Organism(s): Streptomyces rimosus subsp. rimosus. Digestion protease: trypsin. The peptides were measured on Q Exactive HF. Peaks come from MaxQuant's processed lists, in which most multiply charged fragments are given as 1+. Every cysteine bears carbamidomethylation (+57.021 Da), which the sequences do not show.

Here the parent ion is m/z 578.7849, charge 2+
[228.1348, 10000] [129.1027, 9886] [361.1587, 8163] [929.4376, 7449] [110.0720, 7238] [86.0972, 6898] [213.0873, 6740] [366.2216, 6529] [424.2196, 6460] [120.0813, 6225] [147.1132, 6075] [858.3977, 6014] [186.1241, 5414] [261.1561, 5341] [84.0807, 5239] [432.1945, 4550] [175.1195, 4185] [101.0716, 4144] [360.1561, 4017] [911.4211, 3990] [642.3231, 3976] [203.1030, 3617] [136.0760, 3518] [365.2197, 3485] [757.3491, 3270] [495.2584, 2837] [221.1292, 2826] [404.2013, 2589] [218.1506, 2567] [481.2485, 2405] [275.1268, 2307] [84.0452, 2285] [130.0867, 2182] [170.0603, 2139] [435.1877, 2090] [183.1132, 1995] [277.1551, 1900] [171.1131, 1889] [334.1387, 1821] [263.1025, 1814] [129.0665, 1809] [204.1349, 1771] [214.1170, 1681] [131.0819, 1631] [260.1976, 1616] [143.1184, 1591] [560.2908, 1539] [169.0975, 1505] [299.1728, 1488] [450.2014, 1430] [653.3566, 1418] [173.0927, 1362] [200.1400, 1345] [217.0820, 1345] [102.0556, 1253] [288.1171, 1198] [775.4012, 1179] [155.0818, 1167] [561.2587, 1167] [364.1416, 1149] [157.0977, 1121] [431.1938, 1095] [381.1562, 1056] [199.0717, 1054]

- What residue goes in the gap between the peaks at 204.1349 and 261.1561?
  The gap amounts to 57.0212; the matching residue is glycine (G) at residue mass 57.0215.

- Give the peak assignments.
  147.1132 is y1 +K, 204.1349 is y2 +G, 261.1561 is y3 +G, 424.2196 is y4 +Y, 495.2584 is y5 +A, 642.3231 is y6 +F, 757.3491 is y7 +D, 858.3977 is y8 +T, 929.4376 is y9 +A, 129.0665 is b2 +AG, 228.1348 is b3 +V, 299.1728 is b4 +A, 129.1027 is y1-H2O, 130.0867 is y1-NH3, 186.1241 is y2-H2O, 911.4211 is y9-H2O, 101.0716 is a2, 200.1400 is a3, 288.1171 is int(ATD), 334.1387 is int(DFA), 435.1877 is int(ATDF), 84.0807 is imm K-NH3, 120.0813 is imm F, 136.0760 is imm Y

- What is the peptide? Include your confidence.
    AGVATDFAYGGK (very strong, 99%)

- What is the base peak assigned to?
  The identity of the m/z 228.1348 peak is b3: the first 3 residues (AGV), charge 1+.

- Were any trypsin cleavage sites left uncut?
  Missed cleavages: none.